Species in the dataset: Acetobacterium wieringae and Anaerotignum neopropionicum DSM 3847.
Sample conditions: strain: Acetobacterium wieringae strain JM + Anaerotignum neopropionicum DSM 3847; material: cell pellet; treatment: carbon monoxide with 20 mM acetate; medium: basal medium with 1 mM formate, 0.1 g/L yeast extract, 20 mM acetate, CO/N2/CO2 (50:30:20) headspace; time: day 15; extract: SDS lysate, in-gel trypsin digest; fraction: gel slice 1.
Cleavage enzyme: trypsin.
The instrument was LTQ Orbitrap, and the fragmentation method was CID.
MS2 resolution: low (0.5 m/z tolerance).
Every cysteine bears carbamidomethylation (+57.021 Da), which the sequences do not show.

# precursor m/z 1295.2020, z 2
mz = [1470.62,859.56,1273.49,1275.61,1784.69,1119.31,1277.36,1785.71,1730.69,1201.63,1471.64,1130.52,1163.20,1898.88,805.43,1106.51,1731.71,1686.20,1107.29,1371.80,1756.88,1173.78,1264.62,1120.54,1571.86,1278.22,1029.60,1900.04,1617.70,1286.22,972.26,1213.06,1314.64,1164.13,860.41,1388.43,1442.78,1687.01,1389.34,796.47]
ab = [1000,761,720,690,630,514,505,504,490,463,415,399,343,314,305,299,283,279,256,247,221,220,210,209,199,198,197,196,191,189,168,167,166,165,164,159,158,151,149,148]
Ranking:
#1 TYLPLRDLGTALGVTNVNWDAATK 90%
Theoretical neutral mass: 2588.3599 Da
Precursor mass error: +11.4 ppm
Matched intensity: 66%
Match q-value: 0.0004
From protein: Copper amine oxidase-like N-terminal domain-containing protein (CLNEO_01590, A0A136WHZ4)
Protein positions: 774-797
Residues whose order the peaks leave open: T1-Y2, P4-D7, N16-V17, W19-K24
Marked peaks: 805.43 y7 | 859.56 b7 | 860.41 b7 isotope | 972.26 b8 | 1029.60 b9 | 1106.51 y21++ | 1119.31 y10 | 1130.52 b10 | 1163.20 y22++ | 1173.78 a11 | 1201.63 b11 | 1275.61 y12 | 1286.22 prec-H2O++ | 1314.64 b12 | 1371.80 b13 | 1442.78 y14-NH3 or a14 | 1470.62 b14 | 1471.64 b14 isotope | 1571.86 b15 | 1617.70 y16 | 1730.69 y17 | 1731.71 y17 isotope | 1756.88 a17 | 1898.88 b18 | 1900.04 b18 isotope